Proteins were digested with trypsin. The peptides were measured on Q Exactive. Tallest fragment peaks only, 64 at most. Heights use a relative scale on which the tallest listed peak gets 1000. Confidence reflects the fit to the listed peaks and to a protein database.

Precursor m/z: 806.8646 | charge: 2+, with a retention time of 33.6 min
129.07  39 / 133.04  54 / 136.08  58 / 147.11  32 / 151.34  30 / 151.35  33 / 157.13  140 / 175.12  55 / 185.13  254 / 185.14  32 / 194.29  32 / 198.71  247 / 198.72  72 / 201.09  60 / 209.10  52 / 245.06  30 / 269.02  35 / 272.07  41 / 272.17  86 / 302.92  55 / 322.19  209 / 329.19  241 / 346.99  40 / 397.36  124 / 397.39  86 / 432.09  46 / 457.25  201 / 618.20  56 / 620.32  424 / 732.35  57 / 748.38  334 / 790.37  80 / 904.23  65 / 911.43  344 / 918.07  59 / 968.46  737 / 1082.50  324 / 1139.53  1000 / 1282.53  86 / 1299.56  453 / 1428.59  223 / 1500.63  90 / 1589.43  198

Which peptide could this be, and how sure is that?
IAEC[+57.0215]GNGYQYQGPR
Probability correct: 99%

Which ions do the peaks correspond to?
mz,ion
1139.53,y10
968.46,y8
1299.56,y11
620.32,y5
911.43,y7
748.38,y6
1082.50,y9
185.13,b2
329.19,y3
1428.59,y12
457.25,y4
157.13,a2
272.17,y2
1282.53,y11-NH3
201.09,int(AE)
136.08,imm. Y
175.12,y1
133.04,imm. C(cam)

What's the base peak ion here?
For m/z 1139.53, the assignment is y10: the last 10 residues (GNGYQYQGPR), charge 1+.

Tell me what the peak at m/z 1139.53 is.
The ion y10 gives the peak at m/z 1139.53; it corresponds to the last 10 residues (GNGYQYQGPR), charge 1+.